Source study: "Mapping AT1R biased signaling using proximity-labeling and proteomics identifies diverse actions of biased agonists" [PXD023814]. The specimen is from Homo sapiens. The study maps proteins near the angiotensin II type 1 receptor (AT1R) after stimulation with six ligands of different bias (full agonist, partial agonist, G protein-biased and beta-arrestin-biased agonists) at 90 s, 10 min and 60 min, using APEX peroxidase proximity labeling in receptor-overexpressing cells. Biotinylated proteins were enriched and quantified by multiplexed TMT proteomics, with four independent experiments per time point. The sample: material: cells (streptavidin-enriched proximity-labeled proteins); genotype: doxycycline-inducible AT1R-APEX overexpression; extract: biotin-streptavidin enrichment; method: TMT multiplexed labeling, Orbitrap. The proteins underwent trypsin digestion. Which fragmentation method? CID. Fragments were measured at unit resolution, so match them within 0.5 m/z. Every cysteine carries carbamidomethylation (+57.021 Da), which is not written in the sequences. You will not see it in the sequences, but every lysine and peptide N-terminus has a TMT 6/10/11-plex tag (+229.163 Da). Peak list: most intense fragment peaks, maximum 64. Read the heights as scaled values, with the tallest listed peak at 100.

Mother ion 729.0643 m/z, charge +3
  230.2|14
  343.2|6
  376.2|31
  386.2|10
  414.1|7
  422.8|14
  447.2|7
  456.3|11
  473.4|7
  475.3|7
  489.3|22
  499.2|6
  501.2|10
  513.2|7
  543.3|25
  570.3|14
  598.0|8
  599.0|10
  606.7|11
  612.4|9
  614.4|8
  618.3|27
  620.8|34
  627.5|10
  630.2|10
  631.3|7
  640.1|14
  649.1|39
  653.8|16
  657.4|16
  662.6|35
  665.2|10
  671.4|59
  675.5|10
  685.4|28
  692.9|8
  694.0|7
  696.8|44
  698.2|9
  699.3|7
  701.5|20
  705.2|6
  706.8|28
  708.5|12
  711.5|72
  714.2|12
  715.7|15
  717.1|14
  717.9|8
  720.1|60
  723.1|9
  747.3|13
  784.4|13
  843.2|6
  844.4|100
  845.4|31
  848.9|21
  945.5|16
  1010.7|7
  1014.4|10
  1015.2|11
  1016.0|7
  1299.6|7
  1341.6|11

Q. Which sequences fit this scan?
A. RPNWNQNTTPEELK (confidence 99%)

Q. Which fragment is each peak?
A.
y1	376.2
b1	386.2
y5++	422.8
y6++	473.4
y2	489.3
b6++	513.2
b7++	570.3
y3	618.3
b8++	620.8
b9++	671.4
y10-H2O++	692.9
b10++	720.1
precursor-H2O+++	723.1
y4	747.3
b11++	784.4
y5	844.4
y5 M+1	845.4
b12++	848.9
y6	945.5
b9	1341.6